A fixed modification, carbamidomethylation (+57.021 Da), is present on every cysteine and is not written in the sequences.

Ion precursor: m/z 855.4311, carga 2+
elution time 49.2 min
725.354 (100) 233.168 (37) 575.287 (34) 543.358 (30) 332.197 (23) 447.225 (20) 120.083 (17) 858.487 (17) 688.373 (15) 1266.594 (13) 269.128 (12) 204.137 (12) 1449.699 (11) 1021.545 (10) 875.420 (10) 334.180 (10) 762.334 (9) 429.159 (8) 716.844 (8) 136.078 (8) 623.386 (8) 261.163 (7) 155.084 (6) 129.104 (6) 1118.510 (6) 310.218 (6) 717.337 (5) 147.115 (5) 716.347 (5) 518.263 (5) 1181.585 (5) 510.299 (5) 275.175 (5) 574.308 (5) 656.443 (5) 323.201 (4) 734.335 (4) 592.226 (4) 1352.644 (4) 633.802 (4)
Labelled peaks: y1 = 147.115, y2 = 204.137, y3 = 275.175, y4 = 332.197, y5 = 447.225, y6 = 518.263, y7 = 575.287, y8 = 688.373, y10 = 858.487, y11 = 1021.545, y12 = 1181.585, y14 = 1352.644, y15 = 1449.699, y15^2 = 725.354, b2 = 261.163, y1-H2O = 129.104, y15-NH3^2 = 716.844, a2 = 233.168, internal PG = 155.084, internal PGN = 269.128, internal YGL = 334.180, internal PGNC = 429.159, internal PGNCY = 592.226, imm. F = 120.083, imm. Y = 136.078
Matches:
1. FIPGNCYGLIGAN(+0.98)GAGK: 0.99
Formula: C76H116N20O23S; Calculated monoisotopic mass: 1708.8243 Da; Error: +13.7 ppm; Explained intensity: 77%; Source protein: ABC-F family ATPase (CKN69_04110, A0A2R7ZUQ6); Location: 24-40; Order not fixed by the main ion series: F1-I2, G4-N5, G8-L9

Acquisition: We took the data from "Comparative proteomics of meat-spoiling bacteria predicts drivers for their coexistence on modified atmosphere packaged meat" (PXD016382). Conditions of this sample: material: bacterial cells; medium: meat simulation medium; time: exponential growth phase. Protease: trypsin. Acquired on Q Exactive HF-X with HCD.